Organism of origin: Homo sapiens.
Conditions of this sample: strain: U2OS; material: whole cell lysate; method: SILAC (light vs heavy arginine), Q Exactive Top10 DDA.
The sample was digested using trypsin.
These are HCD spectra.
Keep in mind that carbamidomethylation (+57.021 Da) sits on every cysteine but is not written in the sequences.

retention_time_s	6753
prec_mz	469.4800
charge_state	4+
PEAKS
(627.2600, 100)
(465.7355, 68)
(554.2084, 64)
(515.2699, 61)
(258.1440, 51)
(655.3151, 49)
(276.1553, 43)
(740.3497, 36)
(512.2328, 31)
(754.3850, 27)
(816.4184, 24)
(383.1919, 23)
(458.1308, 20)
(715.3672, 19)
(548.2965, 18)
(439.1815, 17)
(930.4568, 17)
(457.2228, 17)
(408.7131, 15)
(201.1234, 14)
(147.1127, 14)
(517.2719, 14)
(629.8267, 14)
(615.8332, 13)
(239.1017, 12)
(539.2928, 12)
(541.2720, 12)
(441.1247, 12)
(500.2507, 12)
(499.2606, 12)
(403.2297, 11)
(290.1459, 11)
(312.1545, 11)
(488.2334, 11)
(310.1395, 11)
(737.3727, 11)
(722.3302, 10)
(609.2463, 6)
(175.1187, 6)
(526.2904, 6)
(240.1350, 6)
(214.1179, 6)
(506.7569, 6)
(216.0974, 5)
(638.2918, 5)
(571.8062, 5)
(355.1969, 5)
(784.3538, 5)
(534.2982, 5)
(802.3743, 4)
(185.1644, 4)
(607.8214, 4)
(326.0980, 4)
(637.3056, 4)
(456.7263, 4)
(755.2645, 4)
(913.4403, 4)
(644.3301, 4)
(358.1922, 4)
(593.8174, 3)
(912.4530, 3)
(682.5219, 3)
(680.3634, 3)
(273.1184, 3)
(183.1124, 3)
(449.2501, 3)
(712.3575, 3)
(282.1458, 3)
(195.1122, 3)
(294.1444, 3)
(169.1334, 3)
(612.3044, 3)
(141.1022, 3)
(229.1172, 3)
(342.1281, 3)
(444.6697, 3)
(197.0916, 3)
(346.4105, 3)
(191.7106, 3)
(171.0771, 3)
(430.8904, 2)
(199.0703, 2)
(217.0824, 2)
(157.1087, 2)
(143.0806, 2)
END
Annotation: 147.1127 (y1); 276.1553 (y2); 488.2334 (y4); 644.3301 (y5); 715.3672 (y6); 358.1922 (y6++); 816.4184 (y7); 408.7131 (y7++); 930.4568 (y8); 465.7355 (y8++); 515.2699 (y9++); 571.8062 (y10++); 258.1440 (y2-H2O); 912.4530 (y8-H2O); 913.4403 (y8-NH3); 456.7263 (y8-H2O++); 457.2228 (y8-NH3++); 506.7569 (y9-NH3++); 342.1281 (int. PDE)
Putative IDs:
  (ac)-M(ox)LDAEDIVNTARPDEK 90%
PTMs: acetylation on the N-terminus and oxidation on M1
Precursor mass error: +9.7 ppm
Cleavages seen: 9 of 15
Taxon: Homo sapiens
Order not shown by the fragments: M1-D6, P13-D14